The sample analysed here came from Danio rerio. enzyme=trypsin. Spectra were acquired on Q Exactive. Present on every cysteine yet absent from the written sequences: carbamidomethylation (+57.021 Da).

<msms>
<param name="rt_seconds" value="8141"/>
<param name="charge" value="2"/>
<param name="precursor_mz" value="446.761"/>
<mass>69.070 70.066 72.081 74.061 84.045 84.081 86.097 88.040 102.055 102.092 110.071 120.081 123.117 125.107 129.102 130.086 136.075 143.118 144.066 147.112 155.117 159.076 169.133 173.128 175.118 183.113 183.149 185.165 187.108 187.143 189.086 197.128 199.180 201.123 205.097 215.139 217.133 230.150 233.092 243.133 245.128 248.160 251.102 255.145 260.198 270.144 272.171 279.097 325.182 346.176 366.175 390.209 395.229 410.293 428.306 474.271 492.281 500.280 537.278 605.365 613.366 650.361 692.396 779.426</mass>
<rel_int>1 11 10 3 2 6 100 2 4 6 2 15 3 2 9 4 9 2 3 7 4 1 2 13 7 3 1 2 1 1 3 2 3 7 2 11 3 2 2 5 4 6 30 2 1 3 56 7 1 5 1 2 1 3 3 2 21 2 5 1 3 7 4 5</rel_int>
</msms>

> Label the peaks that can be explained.
86.10 → imm(L/I)
492.28 → y4
120.08 → imm(F)
173.13 → a2
70.07 → imm(P)
129.10 → y1-H2O
201.12 → b2
147.11 → y1
248.16 → y2
84.08 → imm(K-NH3)
779.43 → y7
346.18 → internal PFT
692.40 → y6
130.09 → y1-NH3
245.13 → internal PF
270.14 → b3-H2O
217.13 → internal PF-CO
74.06 → imm(T)
183.11 → b2-H2O
474.27 → y4-H2O
230.15 → y2-H2O
395.23 → y3
605.37 → y5

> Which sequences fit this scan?
LSSLPFTK (confidence 99%)

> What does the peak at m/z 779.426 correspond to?
It is y7 at m/z 779.426: the last 7 residues (SSLPFTK), charge 1+.

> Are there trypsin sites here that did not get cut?
No, none.

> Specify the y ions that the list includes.
y1, y2, y3, y4, y5, y6 and y7.